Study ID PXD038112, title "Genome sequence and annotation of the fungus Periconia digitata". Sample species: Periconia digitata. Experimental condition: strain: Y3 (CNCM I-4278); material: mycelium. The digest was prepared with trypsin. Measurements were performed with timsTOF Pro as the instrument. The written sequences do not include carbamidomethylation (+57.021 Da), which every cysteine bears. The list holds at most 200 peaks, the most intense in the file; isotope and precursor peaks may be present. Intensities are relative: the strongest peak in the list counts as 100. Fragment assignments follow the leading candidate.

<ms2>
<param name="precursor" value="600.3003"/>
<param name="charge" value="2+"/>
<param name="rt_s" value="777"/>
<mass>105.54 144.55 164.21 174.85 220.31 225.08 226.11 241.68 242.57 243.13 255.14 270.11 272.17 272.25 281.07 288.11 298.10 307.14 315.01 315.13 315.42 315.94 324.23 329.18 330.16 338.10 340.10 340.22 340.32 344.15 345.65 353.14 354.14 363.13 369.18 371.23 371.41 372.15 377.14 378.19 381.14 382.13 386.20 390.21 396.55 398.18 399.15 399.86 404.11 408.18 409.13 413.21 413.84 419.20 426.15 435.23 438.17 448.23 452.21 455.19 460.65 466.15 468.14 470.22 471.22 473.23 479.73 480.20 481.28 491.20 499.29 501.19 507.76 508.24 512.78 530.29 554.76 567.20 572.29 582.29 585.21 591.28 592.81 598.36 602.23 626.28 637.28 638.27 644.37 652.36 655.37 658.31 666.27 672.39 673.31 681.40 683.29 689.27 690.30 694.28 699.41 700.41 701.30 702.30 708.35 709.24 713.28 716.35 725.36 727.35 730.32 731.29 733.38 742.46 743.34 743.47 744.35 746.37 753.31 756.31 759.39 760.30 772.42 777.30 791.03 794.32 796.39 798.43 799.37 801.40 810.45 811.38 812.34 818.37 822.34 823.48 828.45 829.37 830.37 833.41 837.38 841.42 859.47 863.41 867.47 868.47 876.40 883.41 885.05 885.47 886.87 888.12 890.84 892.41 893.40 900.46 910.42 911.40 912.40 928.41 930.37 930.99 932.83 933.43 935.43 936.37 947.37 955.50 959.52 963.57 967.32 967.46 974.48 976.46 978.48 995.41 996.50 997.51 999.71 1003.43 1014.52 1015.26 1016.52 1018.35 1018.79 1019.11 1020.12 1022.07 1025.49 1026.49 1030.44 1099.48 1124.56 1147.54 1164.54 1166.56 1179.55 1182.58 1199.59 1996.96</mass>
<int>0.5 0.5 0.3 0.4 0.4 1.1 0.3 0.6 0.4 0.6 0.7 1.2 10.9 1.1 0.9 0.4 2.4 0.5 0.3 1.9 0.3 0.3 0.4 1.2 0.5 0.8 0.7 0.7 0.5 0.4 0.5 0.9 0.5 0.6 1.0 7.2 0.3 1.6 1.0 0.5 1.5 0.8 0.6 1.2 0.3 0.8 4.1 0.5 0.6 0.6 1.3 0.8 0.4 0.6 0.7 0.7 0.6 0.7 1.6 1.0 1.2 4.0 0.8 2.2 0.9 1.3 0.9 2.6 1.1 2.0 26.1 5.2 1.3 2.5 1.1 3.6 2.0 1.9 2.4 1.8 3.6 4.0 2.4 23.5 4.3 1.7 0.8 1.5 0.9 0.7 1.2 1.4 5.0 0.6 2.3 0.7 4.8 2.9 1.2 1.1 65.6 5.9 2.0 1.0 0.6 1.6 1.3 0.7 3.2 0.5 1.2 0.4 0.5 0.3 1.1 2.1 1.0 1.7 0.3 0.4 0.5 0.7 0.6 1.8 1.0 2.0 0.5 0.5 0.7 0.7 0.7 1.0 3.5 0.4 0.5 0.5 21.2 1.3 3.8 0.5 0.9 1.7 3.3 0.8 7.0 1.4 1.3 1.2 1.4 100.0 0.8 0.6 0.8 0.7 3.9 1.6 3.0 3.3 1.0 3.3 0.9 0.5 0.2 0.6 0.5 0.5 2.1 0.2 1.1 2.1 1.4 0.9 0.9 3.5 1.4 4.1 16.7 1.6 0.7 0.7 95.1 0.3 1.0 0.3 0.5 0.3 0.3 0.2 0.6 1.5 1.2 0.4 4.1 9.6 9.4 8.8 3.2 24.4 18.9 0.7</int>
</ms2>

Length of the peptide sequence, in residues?
Its length is 11 residues.

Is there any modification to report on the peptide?
Negative.

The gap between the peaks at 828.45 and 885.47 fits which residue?
The two peaks differ by 57.02; this matches glycine (G), residue mass 57.02.

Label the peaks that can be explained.
ion	m/z
y2+ +PR	272.17
y3+ +V	371.23
y4+ +Q	499.29
y5+ +V	598.36
y6+ +T	699.41
y7+ +E	828.45
y8+ +G	885.47
y9+ +E	1014.52
y9++	507.76
b3+ +GQE	315.13
b4+ +G	372.15
b5+ +E	501.19
b6+ +T	602.23
b7+ +V	701.30
b8+ +Q	829.37
b9+ +V	928.41
b10+ +P	1025.49
y2-NH3+	255.14
y6-H2O+	681.40
y7-H2O+	810.45
y8-H2O+	867.47
y9-H2O+	996.50
y10-H2O+	1124.56
b3-NH3+	298.10
b6-NH3+	585.21
b7-H2O+	683.29
b8-NH3+	812.34
b9-H2O+	910.42
b9-NH3+	911.40
a4+	344.15
a7+	673.31
prec-H2O++	591.28
prec+	1199.59
internal-GET	288.11
internal-TVQ	329.18
internal-ETV	330.16
y6+ isotope	700.41
b7+ isotope	702.30
y8-H2O+ isotope	868.47
b9-NH3+ isotope	912.40
y9-H2O+ isotope	997.51

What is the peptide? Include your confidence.
GQEGETVQVPR, 99%

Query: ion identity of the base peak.
m/z 885.47 represents y8+, namely the last 8 residues (GETVQVPR), charge 1+.

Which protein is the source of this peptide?
K Homology domain-containing protein (PDIGIT_LOCUS5230, A0A9W4XKT4), residues 1118 to 1128.